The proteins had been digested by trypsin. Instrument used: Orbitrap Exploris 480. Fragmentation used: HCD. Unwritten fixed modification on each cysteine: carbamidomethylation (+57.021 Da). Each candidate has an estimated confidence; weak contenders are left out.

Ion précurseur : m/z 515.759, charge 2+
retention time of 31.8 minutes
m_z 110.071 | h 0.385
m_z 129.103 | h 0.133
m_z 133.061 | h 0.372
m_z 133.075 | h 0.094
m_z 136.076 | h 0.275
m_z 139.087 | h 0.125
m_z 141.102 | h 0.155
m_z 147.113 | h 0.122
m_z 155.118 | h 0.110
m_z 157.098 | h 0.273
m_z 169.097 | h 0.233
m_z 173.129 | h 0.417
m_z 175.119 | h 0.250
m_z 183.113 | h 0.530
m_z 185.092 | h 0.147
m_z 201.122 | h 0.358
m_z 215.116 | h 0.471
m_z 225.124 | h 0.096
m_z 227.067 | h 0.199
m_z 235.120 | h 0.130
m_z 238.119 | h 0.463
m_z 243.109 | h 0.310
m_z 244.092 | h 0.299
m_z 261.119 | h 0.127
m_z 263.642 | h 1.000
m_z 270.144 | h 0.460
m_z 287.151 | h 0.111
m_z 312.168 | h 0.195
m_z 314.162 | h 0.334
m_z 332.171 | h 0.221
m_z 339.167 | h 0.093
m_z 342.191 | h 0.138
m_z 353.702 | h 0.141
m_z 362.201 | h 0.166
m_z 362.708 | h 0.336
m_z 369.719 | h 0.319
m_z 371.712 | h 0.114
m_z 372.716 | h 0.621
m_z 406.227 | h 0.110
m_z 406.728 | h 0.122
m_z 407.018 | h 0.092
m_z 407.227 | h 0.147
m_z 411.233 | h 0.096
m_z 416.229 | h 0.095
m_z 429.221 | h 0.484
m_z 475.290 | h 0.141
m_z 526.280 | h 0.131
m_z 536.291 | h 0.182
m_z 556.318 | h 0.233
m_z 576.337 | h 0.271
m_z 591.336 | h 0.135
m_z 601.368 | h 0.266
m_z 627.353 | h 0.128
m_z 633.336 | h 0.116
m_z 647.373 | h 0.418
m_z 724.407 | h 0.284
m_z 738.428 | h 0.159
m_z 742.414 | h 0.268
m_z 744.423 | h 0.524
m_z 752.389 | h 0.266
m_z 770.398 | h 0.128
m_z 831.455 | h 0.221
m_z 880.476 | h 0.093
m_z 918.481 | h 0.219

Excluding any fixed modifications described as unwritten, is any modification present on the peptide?
No, nothing to report.

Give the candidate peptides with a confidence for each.
HPPPPPFQN, firm

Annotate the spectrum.
imm. H = 110.071; y1 = 133.061; b4(2+) = 215.116; b2 = 235.120; y2-H2O = 243.109; y2-NH3 = 244.092; y2 = 261.119; b5(2+) = 263.642; b6(2+) = 312.168; b3-H2O = 314.162; b3 = 332.171; b4 = 429.221; b5 = 526.280; PPPPPF internal = 633.336; b7-H2O = 752.389; b7 = 770.398

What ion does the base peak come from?
At m/z 263.642: b5(2+), corresponding to the first 5 residues (HPPPP), charge 2+.

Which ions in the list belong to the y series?
y1 and y2.